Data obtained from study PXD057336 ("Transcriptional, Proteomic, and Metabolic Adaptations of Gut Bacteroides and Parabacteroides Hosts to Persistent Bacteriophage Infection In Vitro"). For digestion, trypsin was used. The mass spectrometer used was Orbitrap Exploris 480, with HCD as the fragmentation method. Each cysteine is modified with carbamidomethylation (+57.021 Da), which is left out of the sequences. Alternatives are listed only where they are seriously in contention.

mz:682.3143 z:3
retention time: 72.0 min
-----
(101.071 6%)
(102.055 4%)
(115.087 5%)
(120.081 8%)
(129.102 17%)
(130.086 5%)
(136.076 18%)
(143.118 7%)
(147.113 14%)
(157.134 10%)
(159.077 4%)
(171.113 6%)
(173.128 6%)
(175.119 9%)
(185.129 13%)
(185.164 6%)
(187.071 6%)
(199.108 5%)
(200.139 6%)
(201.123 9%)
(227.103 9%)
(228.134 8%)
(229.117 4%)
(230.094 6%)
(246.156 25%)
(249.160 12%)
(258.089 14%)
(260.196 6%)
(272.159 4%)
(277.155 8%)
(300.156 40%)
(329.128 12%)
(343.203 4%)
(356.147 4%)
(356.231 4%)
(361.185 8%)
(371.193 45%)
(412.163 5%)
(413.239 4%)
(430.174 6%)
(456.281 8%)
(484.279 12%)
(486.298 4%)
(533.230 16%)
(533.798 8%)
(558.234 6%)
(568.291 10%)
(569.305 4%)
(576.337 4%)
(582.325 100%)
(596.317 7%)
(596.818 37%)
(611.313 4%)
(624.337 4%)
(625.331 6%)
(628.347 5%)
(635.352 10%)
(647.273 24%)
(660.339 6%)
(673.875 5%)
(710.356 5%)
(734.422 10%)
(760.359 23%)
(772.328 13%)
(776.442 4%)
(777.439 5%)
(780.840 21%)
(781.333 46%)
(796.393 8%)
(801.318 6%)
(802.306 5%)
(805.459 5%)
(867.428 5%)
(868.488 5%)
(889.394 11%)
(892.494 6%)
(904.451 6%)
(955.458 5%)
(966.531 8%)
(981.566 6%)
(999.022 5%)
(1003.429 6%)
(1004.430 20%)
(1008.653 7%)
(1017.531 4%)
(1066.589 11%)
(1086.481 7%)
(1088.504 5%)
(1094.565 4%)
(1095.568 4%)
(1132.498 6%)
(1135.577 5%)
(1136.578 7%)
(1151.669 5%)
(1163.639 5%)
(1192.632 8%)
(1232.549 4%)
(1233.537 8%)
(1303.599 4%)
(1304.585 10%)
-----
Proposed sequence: ADIALPCATQN[+0.9840]ELNGDDAR (98%)
Monoisotopic mass: 2043.9167 Da; Matched intensity: 38%; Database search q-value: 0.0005; Precursor neutral mass: 2043.921 Da
Matched peaks:
101.071	imm. Q
102.055	imm. E
159.077	a2
175.119	y1
187.071	b2
230.094	y4-NH3++
246.156	y2
272.159	a3
300.156	b3
329.128	internal PCA
361.185	y3
371.193	b4
413.239	internal DIAL
430.174	internal PCAT
456.281	a5
484.279	b5
533.230	y5
558.234	y10-NH3++
647.273	y6
760.359	y7
772.328	y14-H2O++
781.333	y14++
889.394	y8
1004.430	y9
1132.498	y10
1233.537	y11
1304.585	y12